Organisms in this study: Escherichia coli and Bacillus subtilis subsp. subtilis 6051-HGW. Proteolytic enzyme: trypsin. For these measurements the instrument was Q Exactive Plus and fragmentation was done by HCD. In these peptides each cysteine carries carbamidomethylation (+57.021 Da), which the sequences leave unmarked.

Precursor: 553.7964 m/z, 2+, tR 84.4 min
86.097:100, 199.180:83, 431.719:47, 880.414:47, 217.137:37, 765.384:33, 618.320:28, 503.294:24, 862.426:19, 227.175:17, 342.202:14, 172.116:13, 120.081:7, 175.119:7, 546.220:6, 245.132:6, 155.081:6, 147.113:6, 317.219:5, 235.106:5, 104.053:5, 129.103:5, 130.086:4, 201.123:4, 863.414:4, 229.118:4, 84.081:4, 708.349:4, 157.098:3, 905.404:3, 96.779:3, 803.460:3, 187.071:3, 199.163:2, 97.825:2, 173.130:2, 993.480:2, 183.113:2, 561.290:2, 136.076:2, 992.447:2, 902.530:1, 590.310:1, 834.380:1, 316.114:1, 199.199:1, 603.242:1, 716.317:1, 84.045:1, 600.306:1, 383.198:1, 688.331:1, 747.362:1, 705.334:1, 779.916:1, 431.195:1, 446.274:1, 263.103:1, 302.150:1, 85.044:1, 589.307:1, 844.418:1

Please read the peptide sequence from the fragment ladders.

A neutral mass of 1105.578 Da follows from the precursor at m/z 553.7964 with charge 2+.

y series read C-terminus first; origin at water plus a proton (19.018):
y1 175.119: +156.101 = R
y? 446.274: +271.155 = residues not identified by this step
y? 503.294: +57.020 = G
y? 618.320: +115.026 = tentatively D
y? 765.384: +147.064 = F
y? 880.414: +115.030 = D
Gap from the last y ion to MH+: 226.17 = tentatively L/I + L/I

Reading the b ions from the N-terminus, with a proton (1.007) as the start:
b2 227.175: +226.168 = tentatively L/I + L/I
b3 342.202: +115.027 = D

These singly charged ions give only part of the sequence: (226.168 Da)DF(115.026 Da)G(271.155 Da)R.

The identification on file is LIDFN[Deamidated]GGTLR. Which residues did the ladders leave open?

- LI: calculated 226.168, observed 226.168
- N[Deamidated]: calculated 115.027, observed 115.026
- GTL: calculated 271.153, observed 271.155
Calculated mass 1105.577 Da; observed 1105.578 Da.

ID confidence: confident
Peaks accounted for: y1+ +R = 175.119, y4+ +GTL = 446.274, y5+ +G = 503.294, y6+ +N[Deamidated] = 618.320, y7+ +F = 765.384, y7++ = 383.198, y8+ +D = 880.414, b2+ +LI = 227.175, b3+ +D = 342.202, y6-H2O+ = 600.306, a2+ = 199.180, int(ID-CO) = 201.123, int(ID) = 229.118, int(DF-CO) = 235.106, int(DF) = 263.103, immonium L/I = 86.097, immonium F = 120.081